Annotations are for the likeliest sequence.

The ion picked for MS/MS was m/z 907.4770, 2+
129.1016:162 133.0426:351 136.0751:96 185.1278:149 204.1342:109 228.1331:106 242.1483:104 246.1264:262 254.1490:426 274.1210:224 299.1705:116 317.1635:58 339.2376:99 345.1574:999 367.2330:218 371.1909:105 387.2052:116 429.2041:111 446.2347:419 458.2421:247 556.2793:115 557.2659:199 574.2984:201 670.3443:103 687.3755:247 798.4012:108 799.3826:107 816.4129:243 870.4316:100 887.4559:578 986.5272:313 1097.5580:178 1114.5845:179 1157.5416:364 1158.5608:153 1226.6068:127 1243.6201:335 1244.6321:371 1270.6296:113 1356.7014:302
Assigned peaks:
ion	m/z
y2 +GK	204.1342
y4 +NQ	446.2347
y5 +Q	574.2984
y6 +L	687.3755
y7 +E	816.4129
y8 +A	887.4559
y9 +V	986.5272
y10 +Q	1114.5845
y11 +E	1243.6201
y12 +I	1356.7014
b2 +LA	185.1278
b3 +C[+57.0215]	345.1574
b4 +I	458.2421
y1-H2O	129.1016
y4-NH3	429.2041
y5-NH3	557.2659
y6-NH3	670.3443
y7-H2O	798.4012
y7-NH3	799.3826
y8-NH3	870.4316
y10-NH3	1097.5580
y11-NH3	1226.6068
a3	317.1635
QV internal	228.1331
LQ internal	242.1483
C[+57.0215]I-CO internal	246.1264
C[+57.0215]I internal	274.1210
QVA internal	299.1705
IEQ internal	371.1909
C[+57.0215]II internal	387.2052
imm C(cam)	133.0426
y11 13C	1244.6321
Ranking:
1) LAC[+57.0215]IIEQVAELQNQGK (confidence 99%)
Modifications: carbamidomethylation on C3
Molecular formula: C77H132N22O26S
Cleavages seen: 12 of 15
Source protein: Delta-1-pyrroline-5-carboxylate synthase (MEDL_37784, A0A8S3T1Z1)
Residues: 120-135
Precursor neutral mass: 1812.939 Da
Residues the ladder does not order: L1-A2, N13-Q14, G15-K16

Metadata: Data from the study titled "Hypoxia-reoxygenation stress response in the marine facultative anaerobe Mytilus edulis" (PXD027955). Species: Mytilus edulis. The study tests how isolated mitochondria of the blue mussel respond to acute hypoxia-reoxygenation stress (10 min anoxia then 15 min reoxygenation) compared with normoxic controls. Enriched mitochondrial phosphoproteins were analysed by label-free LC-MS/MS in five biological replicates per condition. Experimental condition: material: digestive gland mitochondria; extract: phosphoprotein enrichment; treatment: normoxic control. Protease used: trypsin. Instrument | Q Exactive.